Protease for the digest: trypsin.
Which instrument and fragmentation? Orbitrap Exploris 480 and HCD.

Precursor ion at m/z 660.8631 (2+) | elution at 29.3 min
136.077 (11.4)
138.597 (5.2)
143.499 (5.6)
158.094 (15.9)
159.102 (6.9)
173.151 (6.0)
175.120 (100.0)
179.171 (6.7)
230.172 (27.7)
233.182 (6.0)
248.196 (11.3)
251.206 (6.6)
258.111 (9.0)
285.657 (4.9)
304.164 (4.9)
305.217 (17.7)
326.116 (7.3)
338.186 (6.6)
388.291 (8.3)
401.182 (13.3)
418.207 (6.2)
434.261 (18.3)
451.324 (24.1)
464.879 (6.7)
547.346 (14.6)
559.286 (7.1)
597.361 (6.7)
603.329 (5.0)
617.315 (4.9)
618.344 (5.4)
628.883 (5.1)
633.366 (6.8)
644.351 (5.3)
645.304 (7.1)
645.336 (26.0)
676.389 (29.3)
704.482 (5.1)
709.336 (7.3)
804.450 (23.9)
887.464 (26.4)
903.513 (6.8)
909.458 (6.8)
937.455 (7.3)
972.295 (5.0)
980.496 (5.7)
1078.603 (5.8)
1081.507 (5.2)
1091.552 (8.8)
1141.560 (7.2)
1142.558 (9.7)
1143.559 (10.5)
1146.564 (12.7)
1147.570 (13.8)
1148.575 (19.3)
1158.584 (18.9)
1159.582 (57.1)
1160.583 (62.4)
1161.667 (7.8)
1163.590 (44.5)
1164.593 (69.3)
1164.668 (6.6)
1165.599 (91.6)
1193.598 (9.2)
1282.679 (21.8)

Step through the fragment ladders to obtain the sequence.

Since the precursor at m/z 660.8631 has charge 2+, its neutral mass is 1319.712 Da.

y ladder (C-terminus first), start = water + proton (19.018):
y1 175.120: +156.102 = R
y2 304.164: +129.044 = E
y3 418.207: +114.043 = N
y5 645.336: +227.129 = maybe A + R, or L/I + N, or Q + V; order not shown
y7 887.464: +242.128 = maybe E + L/I; order not shown
From the last y ion to the whole peptide (MH+): 433.25 = E with the terminal +304.21

Take a proton (1.007) as the start and read the b series from the N-terminus:
b1 434.261: +433.254 = E with the terminal +304.21
b2 547.346: +113.085 = L/I
b3 676.389: +129.043 = E
b4 804.450: +128.061 = Q
b5 903.513: +99.063 = V
Final b -> MH+ less water: 399.20 = a gap that this step does not resolve

Peptide: [TMTpro]-EIEQVNER | calculated mass: 1319.701 Da. The mass differences alone cannot distinguish L from I.

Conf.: confident
Assigned peaks:
158.09: y1-NH3
175.12: y1
304.16: y2
305.22: intact tag
401.18: y3-NH3
418.21: y3
434.26: b1
547.35: b2
645.34: y5
676.39: b3
804.45: b4
887.46: y7
903.51: b5